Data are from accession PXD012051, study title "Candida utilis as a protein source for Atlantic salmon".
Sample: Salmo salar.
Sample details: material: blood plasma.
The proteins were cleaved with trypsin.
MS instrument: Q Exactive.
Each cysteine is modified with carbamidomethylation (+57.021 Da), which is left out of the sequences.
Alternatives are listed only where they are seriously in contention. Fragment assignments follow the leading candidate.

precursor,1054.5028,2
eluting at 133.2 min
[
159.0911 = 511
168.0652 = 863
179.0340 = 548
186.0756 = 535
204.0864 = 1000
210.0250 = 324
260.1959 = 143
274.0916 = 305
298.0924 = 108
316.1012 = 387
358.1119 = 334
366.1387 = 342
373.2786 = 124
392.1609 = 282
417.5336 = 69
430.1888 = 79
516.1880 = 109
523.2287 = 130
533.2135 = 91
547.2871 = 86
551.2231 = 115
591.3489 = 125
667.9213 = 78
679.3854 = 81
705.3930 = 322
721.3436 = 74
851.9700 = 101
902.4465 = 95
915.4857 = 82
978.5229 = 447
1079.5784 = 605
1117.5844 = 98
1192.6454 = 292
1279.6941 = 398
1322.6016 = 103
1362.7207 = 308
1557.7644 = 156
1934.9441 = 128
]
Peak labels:
- W immonium, 159.09
- y(2), 260.20
- y(3), 373.28
- a(5), 523.23
- b(5)-H2O, 533.21
- b(5), 551.22
- y(5), 591.35
- y(6), 705.39
- y(9), 978.52
- y(10), 1079.58
- y(11), 1192.65
- y(12), 1279.69
- y(13)-CH4SO, 1362.72
- y(14), 1557.76
Hits: {"SYGGWMM[+15.9949]SLTSSVNSMLLK": "60%", "SYGGWM[+15.9949]MSLTSSVNSMLLK": "30%"}
Same sequence; the site is what is uncertain.
Neutral mass: 2106.991 Da